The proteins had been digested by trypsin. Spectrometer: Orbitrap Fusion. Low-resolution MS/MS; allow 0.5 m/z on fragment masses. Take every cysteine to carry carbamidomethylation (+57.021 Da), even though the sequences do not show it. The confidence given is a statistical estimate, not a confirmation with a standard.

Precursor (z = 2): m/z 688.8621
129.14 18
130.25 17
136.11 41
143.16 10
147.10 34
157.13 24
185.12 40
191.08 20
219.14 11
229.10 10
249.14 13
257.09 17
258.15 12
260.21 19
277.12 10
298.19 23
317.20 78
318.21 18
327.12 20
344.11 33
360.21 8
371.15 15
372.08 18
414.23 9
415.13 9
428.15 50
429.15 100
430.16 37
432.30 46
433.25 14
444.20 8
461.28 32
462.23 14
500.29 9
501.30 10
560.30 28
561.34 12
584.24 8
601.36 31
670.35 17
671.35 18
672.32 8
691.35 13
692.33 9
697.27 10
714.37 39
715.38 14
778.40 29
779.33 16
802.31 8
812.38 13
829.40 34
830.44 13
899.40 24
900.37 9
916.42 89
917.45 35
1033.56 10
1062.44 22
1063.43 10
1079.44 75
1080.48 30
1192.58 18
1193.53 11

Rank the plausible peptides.
ALLYSDITRPGGN (prob. 0.99)

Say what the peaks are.
916.42 → y9+
1079.44 → y10+
136.11 → immonium Y
185.12 → b2+
714.37 → y7+
917.45 → y9+ isotope
829.40 → y8+
344.11 → y4+
461.28 → b4+
601.36 → y6+
1080.48 → y10+ isotope
899.40 → y9-NH3+
157.13 → a2+
298.19 → b3+
1062.44 → y10-NH3+
327.12 → y4-NH3+
1192.58 → y11+
715.38 → y7+ isotope
830.44 → y8+ isotope
812.38 → y8-NH3+
1193.53 → y11+ isotope
229.10 → y3-H2O+
1033.56 → b9+
1063.43 → y10-NH3+ isotope
415.13 → y8++
500.29 → y5+
900.37 → y9-NH3+ isotope
584.24 → y6-NH3+

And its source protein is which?
Allophycocyanin, beta subunit (Tery_3649, Q10YG1), residues 59 to 71.

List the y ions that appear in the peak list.
y4, y5, y6, y7, y8, y9, y10 and y11.